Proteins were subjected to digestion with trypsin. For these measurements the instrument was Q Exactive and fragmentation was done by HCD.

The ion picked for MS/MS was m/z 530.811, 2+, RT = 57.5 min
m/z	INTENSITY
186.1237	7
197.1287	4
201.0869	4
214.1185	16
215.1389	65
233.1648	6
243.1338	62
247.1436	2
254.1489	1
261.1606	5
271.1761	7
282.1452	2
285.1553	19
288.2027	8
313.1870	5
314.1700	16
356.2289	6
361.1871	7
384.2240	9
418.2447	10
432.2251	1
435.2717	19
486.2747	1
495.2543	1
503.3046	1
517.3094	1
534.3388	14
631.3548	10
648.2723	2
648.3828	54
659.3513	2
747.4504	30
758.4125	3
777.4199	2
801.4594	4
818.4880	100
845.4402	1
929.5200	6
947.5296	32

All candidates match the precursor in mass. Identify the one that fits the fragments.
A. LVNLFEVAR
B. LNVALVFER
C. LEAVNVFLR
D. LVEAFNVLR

Candidate C.

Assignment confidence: 99%
Explained peaks: {"288.2027": "y2", "435.2717": "y3", "534.3388": "y4", "648.3828": "y5", "747.4504": "y6", "818.4880": "y7", "947.5296": "y8", "243.1338": "b2", "314.1700": "b3", "271.1761": "y2-NH3", "418.2447": "y3-NH3", "517.3094": "y4-NH3", "631.3548": "y5-NH3", "801.4594": "y7-NH3", "929.5200": "y8-H2O", "215.1389": "a2", "186.1237": "int(VN-CO)", "201.0869": "int(EA)", "214.1185": "int(VN)", "233.1648": "int(FL-CO)", "247.1436": "int(VF)", "261.1606": "int(FL)", "285.1553": "int(AVN)", "313.1870": "int(VNV)", "361.1871": "int(NVF)", "384.2240": "int(AVNV)"}